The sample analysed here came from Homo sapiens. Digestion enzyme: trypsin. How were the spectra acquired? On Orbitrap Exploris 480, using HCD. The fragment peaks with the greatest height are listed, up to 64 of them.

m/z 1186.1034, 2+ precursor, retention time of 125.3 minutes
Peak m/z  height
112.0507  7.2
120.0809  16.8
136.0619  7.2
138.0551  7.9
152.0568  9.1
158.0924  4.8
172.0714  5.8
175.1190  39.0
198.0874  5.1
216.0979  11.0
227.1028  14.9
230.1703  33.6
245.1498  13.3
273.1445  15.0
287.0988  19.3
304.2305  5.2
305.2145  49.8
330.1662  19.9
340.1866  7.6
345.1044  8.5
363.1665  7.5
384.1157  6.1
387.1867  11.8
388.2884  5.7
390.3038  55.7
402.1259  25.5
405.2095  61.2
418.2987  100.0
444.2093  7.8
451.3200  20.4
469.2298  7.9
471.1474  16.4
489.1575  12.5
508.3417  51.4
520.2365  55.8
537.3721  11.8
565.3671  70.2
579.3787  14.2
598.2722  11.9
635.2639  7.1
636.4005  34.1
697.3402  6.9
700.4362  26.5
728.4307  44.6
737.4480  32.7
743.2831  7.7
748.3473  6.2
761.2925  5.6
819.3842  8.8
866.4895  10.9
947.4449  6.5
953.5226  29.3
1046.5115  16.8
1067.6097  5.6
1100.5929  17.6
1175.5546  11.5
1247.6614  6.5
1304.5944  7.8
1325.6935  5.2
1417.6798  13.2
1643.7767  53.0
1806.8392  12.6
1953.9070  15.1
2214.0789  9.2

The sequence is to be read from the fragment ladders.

The precursor ion at m/z 1186.1034 carries charge 2+, so its neutral mass is 2370.192 Da.

y ladder (C-terminus first), start = water + proton (19.018):
y1 175.1190: +156.1012 = R
y3 405.2095: +230.0905 = a gap that fits E + T, or M + V (order open)
y4 520.2365: +115.0270 = D
y5 635.2639: +115.0274 = D
y6 748.3473: +113.0834 = L/I
y7 819.3842: +71.0369 = A
y8 947.4449: +128.0607 = Q
y9 1046.5115: +99.0666 = V
y10 1175.5546: +129.0431 = E
y11 1304.5944: +129.0398 = E
y12 1417.6798: +113.0854 = L/I
y14 1643.7767: +226.0969 = a gap that fits E + P (order open)
y15 1806.8392: +163.0625 = Y
y16 1953.9070: +147.0678 = F
Interval from the last y ion to the full peptide (MH+): 417.29 = L/I with the terminal +304.21

The b ions, taken from the N-terminus, build up from a proton (1.007):
b1 418.2987: +417.2914 = L/I with the terminal +304.21
b2 565.3671: +147.0684 = F
b3 728.4307: +163.0636 = Y
b? 1067.6097: +339.1790 = a gap that this step does not resolve
b? 1325.6935: +258.0838 = maybe E + E

These singly charged ions give only part of the sequence: (+304.21)-LFY{226.0969}LEEVQALDD{230.0905}R. Leu and Ile weigh the same, so both are written L.

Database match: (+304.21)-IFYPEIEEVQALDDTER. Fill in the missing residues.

Gap 226.0969 -> PE (226.095)
Gap 230.0905 -> TE (230.090)
The peptide's calculated mass is 2370.192 Da.

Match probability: 99%
Marked peaks:
  175.1190 y1 +R
  405.2095 y3 +TE
  520.2365 y4 +D
  635.2639 y5 +D
  748.3473 y6 +L
  819.3842 y7 +A
  947.4449 y8 +Q
  1046.5115 y9 +V
  1175.5546 y10 +E
  1304.5944 y11 +E
  1417.6798 y12 +I
  1643.7767 y14 +PE
  1806.8392 y15 +Y
  1953.9070 y16 +F
  418.2987 b1 +(+304.21)-I
  565.3671 b2 +F
  728.4307 b3 +Y
  1067.6097 b6 +PEI
  1325.6935 b8 +EE
  158.0924 y1-NH3
  390.3038 a1
  537.3721 a2
  700.4362 a3
  227.1028 int PE
  340.1866 int PEI
  469.2298 int PEIE
  598.2722 int PEIEE
  697.3402 int PEIEEV
  120.0809 immonium F
  305.2145 intact tag